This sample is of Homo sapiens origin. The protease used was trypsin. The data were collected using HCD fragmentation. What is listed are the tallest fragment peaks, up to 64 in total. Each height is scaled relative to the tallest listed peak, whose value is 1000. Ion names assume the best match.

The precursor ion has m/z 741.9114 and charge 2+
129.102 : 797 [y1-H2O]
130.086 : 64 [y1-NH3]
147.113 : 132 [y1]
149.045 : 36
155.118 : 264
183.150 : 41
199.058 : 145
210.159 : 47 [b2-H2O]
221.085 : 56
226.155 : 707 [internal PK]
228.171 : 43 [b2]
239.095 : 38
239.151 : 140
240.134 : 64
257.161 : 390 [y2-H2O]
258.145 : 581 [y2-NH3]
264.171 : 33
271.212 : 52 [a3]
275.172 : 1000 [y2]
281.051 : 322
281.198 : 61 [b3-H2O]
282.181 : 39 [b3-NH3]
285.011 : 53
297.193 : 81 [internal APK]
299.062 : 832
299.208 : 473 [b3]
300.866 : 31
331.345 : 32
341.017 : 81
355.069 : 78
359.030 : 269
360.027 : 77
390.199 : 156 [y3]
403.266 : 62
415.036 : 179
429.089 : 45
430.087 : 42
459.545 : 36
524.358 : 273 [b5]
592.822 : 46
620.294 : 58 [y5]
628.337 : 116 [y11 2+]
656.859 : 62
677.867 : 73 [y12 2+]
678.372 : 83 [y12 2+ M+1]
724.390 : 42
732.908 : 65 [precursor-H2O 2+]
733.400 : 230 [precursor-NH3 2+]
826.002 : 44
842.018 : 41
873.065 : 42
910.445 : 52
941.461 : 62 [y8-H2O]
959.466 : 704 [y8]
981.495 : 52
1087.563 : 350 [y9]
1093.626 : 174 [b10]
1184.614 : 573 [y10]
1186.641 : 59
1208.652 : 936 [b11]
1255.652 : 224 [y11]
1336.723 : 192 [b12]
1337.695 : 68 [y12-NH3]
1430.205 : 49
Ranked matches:
1. KVAPKPELTEDQK (confidence 0.99)
Formula: C65H111N17O22; Error: -0.5 ppm; Share of listed intensity explained: 72%; Source protein: Centrin-1 (CETN1, Q12798); Residues: 18-30; Observed mass: 1481.808 Da; Order not shown by the fragments: P6-L8, T9-E10